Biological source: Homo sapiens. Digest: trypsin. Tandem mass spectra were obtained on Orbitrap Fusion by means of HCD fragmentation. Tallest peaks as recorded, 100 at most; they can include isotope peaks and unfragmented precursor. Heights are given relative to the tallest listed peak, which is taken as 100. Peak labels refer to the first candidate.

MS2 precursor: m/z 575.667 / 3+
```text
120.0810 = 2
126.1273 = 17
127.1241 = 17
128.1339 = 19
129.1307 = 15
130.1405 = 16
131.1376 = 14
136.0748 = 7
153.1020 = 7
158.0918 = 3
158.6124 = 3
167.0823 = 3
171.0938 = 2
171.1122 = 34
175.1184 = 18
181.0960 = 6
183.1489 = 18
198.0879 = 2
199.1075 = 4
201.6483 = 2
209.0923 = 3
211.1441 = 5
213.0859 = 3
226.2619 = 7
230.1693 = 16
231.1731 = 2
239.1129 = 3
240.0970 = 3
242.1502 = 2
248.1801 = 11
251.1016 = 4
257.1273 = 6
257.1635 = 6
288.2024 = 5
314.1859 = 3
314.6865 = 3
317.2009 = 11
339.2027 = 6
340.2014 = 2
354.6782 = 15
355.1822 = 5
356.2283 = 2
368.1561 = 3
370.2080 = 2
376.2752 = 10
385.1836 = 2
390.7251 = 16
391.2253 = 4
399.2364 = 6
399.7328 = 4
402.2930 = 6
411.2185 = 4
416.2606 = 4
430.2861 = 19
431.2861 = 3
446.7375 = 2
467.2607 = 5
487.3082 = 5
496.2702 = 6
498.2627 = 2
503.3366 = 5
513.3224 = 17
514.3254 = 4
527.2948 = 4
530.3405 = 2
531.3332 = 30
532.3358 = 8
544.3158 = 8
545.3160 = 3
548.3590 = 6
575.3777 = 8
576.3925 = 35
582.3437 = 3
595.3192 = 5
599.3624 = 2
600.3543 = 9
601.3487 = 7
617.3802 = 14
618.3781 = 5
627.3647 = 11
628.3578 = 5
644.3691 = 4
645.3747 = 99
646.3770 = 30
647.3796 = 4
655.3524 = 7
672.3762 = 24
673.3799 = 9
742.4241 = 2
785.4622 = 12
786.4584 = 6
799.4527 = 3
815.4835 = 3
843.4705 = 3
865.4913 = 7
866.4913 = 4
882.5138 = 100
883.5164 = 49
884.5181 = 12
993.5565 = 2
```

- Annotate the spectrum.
  175.12 y1 +R, 288.20 y2 +L, 416.26 y3 +Q, 544.32 y4 +Q, 672.38 y5 +Q, 785.46 y6 +I, 882.51 y7 +P, 317.20 b1 +[TMT6plex]-S, 430.29 b2 +L, 531.33 b3 +T, 645.37 b4 +N, 742.42 b5 +P, 843.47 b6 +T, 158.09 y1-NH3, 399.24 y3-NH3, 527.29 y4-NH3, 655.35 y5-NH3, 865.49 y7-NH3, 513.32 b3-H2O, 627.36 b4-H2O, 402.29 a2, 503.34 a3, 617.38 a4, 815.48 a6, 171.11 int. PT-CO, 181.10 int. PT-H2O, 183.15 int. PI-CO, 199.11 int. PT, 211.14 int. PI, 242.15 int. IQ, 339.20 int. PIQ, 370.21 int. IQQ, 385.18 int. QQQ, 467.26 int. PIQQ, 498.26 int. IQQQ, 595.32 int. PIQQQ, 230.17 cleaved tag, 126.13 tag reporter, 127.12 tag reporter, 128.13 tag reporter, 129.13 tag reporter, 130.14 tag reporter, 131.14 tag reporter, 231.17 cleaved tag+i, 431.29 b2+i, 514.33 b3-H2O+i, 532.34 b3+i, 545.32 y4+i, 618.38 a4+i, 646.38 b4+i, 647.38 b4+2i, 673.38 y5+i, 786.46 y6+i, 866.49 y7-NH3+i, 883.52 y7+i, 884.52 y7+2i

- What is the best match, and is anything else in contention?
  [TMT6plex]-SLTNPTPIQQQLR
Estimated probability: 99%
Other contenders: none

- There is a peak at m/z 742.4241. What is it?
  The peak at m/z 742.4241 is the ion b5, which here means the first 5 residues (SLTNP), charge 1+.

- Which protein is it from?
  Ras GTPase-activating protein nGAP (RASAL2, Q9UJF2), residues 615 to 627.